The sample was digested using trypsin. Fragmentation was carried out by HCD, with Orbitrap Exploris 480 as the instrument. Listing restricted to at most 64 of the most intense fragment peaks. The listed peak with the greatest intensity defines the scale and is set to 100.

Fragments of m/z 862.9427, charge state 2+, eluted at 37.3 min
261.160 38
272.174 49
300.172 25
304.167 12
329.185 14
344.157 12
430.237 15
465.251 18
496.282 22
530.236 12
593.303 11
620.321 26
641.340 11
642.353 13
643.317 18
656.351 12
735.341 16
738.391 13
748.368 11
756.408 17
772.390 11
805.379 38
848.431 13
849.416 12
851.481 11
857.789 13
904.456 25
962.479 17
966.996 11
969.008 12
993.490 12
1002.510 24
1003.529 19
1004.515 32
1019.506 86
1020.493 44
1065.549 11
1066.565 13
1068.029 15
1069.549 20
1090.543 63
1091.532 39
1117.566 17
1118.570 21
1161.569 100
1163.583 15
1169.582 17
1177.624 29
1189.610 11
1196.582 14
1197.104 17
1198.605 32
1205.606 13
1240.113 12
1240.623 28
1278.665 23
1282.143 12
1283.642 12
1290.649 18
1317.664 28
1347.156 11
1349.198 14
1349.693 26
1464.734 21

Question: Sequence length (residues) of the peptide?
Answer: It has 16 residues.

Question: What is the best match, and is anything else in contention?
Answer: LFFGVAAGNLDSMLNR
Confidence in the match: very strong, 99%

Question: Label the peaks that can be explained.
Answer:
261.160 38 b2
272.174 49 n/a
300.172 25 n/a
304.167 12 internal FGV
329.185 14 n/a
344.157 12 n/a
430.237 15 n/a
465.251 18 b4
496.282 22 n/a
530.236 12 n/a
593.303 11 n/a
620.321 26 y5
641.340 11 n/a
642.353 13 n/a
643.317 18 n/a
656.351 12 n/a
735.341 16 y6
738.391 13 n/a
748.368 11 n/a
756.408 17 n/a
772.390 11 n/a
805.379 38 n/a
848.431 13 y7
849.416 12 n/a
851.481 11 n/a
857.789 13 n/a
904.456 25 n/a
962.479 17 y8
966.996 11 n/a
969.008 12 n/a
993.490 12 n/a
1002.510 24 n/a
1003.529 19 n/a
1004.515 32 n/a
1019.506 86 y9
1020.493 44 n/a
1065.549 11 n/a
1066.565 13 n/a
1068.029 15 n/a
1069.549 20 n/a
1090.543 63 y10
1091.532 39 n/a
1117.566 17 n/a
1118.570 21 n/a
1161.569 100 y11
1163.583 15 n/a
1169.582 17 n/a
1177.624 29 n/a
1189.610 11 n/a
1196.582 14 n/a
1197.104 17 n/a
1198.605 32 n/a
1205.606 13 n/a
1240.113 12 n/a
1240.623 28 n/a
1278.665 23 n/a
1282.143 12 n/a
1283.642 12 n/a
1290.649 18 n/a
1317.664 28 y13
1347.156 11 n/a
1349.198 14 n/a
1349.693 26 n/a
1464.734 21 y14

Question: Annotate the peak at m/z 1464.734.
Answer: That peak, m/z 1464.734, is y14: the last 14 residues (FGVAAGNLDSMLNR), charge 1+.

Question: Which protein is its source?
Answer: Radical SAM domain protein (MXAN_5510, Q1D120), residues 81 to 96.

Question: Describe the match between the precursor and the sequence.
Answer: The mass error is -0.4 ppm, as the calculated m/z is 862.9431.

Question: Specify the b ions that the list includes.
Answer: b2 and b4.